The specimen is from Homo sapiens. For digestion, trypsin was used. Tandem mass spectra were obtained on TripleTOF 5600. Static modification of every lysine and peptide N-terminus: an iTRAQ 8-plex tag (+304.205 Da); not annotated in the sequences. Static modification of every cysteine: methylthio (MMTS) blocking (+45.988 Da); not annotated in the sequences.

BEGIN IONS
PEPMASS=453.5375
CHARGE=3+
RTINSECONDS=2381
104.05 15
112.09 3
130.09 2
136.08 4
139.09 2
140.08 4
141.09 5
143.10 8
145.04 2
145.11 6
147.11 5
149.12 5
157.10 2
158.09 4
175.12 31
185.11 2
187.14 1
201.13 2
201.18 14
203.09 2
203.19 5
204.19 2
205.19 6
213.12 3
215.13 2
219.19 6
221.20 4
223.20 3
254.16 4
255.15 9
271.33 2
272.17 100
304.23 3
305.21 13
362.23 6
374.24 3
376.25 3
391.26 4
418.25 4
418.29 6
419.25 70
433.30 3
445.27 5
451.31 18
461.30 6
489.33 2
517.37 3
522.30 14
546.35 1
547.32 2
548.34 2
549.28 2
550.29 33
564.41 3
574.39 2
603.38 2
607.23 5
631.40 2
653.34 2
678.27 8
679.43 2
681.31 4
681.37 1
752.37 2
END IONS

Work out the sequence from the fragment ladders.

Precursor m/z = 453.5375, charge = 3+, neutral mass = 1357.591 Da.

From a start of water plus a proton (19.018), the y ions read from the C-terminal end:
y1 175.12: +156.10 = R
y2 272.17: +97.05 = P
y? 607.23: +335.06 = perhaps C(+45.99) + W (order unknown)
y? 678.27: +71.04 = A
Taking the last y ion from MH+ leaves 680.33 = an unassigned stretch

b-ion ladder, read starting at the N-terminus, from a single proton (1.007):
b1 419.25: +418.24 = N with the terminal +304.21
b2 550.29: +131.04 = M
b4 752.37: +202.08 = perhaps A + M, or T + T (order unknown)

Given the precursor mass, the b ion at 550.29 and the y ion at 678.27 break bonds that are 131.05 apart: M

These singly charged ions give only part of the sequence: NMMA[335.06]PR.

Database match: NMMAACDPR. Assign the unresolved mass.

AC[Methylthio]D accounts for the 335.06 gap (calc. 335.061).
Peptide mass: 1357.592 Da (calculated).

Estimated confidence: confident
Fragment annotation:
- y1, 175.12
- y2, 272.17
- y5, 607.23
- y6, 678.27
- b1, 419.25
- b2, 550.29
- b4, 752.37
- y1-NH3, 158.09
- y2-H2O, 254.16
- y2-NH3, 255.15
- a1, 391.26
- a2, 522.30
- a3, 653.34
- M immonium, 104.05
- R-NH3 immonium, 112.09
- intact tag, 305.21